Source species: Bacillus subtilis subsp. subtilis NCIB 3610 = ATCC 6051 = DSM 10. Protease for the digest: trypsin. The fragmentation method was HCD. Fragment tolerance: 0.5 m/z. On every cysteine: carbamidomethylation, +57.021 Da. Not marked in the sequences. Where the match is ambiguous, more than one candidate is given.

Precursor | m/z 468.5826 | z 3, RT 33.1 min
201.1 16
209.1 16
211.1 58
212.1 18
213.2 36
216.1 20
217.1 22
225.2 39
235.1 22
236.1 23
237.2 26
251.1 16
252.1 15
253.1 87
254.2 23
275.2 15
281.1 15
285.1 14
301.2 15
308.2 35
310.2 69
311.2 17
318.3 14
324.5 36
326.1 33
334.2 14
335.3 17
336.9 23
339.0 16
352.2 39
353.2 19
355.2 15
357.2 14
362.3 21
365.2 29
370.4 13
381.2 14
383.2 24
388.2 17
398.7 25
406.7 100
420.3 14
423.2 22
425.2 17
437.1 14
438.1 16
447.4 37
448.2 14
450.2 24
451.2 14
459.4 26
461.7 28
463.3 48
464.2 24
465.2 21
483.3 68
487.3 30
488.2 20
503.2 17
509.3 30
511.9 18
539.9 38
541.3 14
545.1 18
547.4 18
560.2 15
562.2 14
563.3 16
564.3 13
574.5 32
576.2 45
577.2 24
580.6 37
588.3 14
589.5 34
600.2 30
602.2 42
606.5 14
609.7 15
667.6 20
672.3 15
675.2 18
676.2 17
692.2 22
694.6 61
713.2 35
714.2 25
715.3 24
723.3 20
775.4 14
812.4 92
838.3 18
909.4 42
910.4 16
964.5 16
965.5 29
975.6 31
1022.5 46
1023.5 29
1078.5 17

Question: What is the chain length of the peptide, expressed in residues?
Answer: Its length is 12 residues.

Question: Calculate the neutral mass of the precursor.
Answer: The calculation (m/z − 1.00728) × 3 returns 1402.726 Da.

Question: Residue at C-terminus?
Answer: K (lysine).

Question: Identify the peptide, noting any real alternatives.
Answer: GQPVIADYHIYK, 0.99

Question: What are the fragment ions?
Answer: y2 at 310.2 | b4-17 at 365.2 | y3 at 423.2 | y8^2 at 511.9 | y4 at 560.2 | y10^2 at 609.7 | y5 at 723.3 | y6 at 838.3 | y7 at 909.4 | y7 iso1 at 910.4 | y8 at 1022.5 | y8 iso1 at 1023.5

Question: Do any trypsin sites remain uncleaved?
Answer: None were missed.